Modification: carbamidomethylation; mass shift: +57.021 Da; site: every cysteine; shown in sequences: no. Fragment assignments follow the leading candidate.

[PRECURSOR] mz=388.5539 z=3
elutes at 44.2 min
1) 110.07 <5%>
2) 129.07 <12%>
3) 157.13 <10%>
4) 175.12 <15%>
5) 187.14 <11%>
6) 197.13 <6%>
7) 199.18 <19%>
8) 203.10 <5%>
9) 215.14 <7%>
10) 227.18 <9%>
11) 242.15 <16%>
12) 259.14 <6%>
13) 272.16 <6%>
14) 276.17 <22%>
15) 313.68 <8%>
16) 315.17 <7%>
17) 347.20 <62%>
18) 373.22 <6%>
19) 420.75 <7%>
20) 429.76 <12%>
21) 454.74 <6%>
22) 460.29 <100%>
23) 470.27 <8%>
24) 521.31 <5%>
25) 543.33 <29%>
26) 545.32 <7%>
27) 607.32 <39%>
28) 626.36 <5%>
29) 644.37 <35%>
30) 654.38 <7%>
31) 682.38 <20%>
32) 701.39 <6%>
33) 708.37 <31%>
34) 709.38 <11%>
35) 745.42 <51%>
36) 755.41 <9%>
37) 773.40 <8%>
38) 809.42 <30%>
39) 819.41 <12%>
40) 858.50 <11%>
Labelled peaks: {"175.12": "y1", "276.17": "y2", "347.20": "y3", "460.29": "y4", "607.32": "y5", "708.37": "y6", "809.42": "y7", "129.07": "b2", "242.15": "b3", "259.14": "y2-NH3", "543.33": "y5-CH4SO", "644.37": "y6-CH4SO", "745.42": "y7-CH4SO", "858.50": "y8-CH4SO", "187.14": "int(LT-CO)", "197.13": "int(LT-H2O)", "199.18": "int(IL-CO)", "203.10": "int(TT)", "215.14": "int(LT)", "227.18": "int(IL)"}
Proposed peptide: GAILTTM(ox)LATR
Probability correct: 99%
Lower-ranked matches: none in contention
Modified residues: oxidation on M7 | Precursor mass error: +1.6 ppm | Intensity explained: 76% | Cleavages seen: 9 of 10 | Neutral mass: 1162.640 Da | Order not fixed by the main ion series: G1-A2

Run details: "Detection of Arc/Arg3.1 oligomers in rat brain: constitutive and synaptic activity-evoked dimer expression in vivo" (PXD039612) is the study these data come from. The sample originates from Rattus norvegicus. The sample was digested using trypsin. MS2 spectra: HCD, acquired on Orbitrap Exploris 480.